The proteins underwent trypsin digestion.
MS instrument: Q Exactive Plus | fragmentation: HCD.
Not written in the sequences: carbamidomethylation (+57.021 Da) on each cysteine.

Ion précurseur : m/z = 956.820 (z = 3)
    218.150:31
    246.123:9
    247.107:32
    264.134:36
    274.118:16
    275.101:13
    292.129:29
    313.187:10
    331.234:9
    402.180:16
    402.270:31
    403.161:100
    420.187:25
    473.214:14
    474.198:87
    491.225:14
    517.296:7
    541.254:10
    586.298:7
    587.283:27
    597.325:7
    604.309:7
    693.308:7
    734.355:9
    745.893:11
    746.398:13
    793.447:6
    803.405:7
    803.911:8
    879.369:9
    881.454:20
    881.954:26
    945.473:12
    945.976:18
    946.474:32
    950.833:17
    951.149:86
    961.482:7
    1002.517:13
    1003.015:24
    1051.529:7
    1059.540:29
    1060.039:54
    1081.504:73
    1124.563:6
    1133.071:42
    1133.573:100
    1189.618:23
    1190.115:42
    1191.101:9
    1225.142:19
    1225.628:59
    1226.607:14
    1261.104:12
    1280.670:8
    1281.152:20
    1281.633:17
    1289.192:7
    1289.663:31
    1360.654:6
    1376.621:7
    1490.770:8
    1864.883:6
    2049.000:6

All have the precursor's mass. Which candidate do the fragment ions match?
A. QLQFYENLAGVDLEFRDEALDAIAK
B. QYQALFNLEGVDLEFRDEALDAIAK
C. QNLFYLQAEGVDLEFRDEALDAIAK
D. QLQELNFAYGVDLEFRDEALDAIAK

QYQALFNLEGVDLEFRDEALDAIAK, candidate B. The b and y ions that match come to 9 for A, 17 for B, 10 for C and 9 for D.

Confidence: 99%
Assignments: 218.150 (y(2)) | 331.234 (y(3)) | 402.270 (y(4)) | 517.296 (y(5)) | 745.893 (y(13) 2+) | 803.405 (y(14) 2+) | 881.454 (y(16) 2+) | 945.976 (y(17) 2+) | 1002.517 (y(18) 2+) | 1059.540 (y(19) 2+) | 1133.071 (y(20) 2+) | 1189.618 (y(21) 2+) | 1225.142 (y(22) 2+) | 292.129 (b(2)) | 420.187 (b(3)) | 491.225 (b(4)) | 604.309 (b(5)) | 1124.563 (y(20)-NH3 2+) | 274.118 (b(2)-H2O) | 275.101 (b(2)-NH3) | 402.180 (b(3)-H2O) | 403.161 (b(3)-NH3) | 473.214 (b(4)-H2O) | 474.198 (b(4)-NH3) | 586.298 (b(5)-H2O) | 587.283 (b(5)-NH3) | 734.355 (b(6)-NH3) | 961.482 (b(8)-NH3) | 1360.654 (b(12)-H2O) | 1261.104 (b(22)-NH3 2+) | 264.134 (a(2)) | 951.149 (prec-NH3 3+) | 313.187 (internal QAL) | 746.398 (y(13) 2+ isotope) | 803.911 (y(14) 2+ isotope) | 881.954 (y(16) 2+ isotope) | 946.474 (y(17) 2+ isotope) | 1003.015 (y(18) 2+ isotope) | 1060.039 (y(19) 2+ isotope) | 1133.573 (y(20) 2+ isotope) | 1190.115 (y(21) 2+ isotope)
Likely also present: TAEDYLGEPVTEAVITVPAYFNDAQR [z=3] - 693.308 (b(6)) | 879.369 (b(8)) | 1081.504 (y(9)) | 1376.621 (b(13))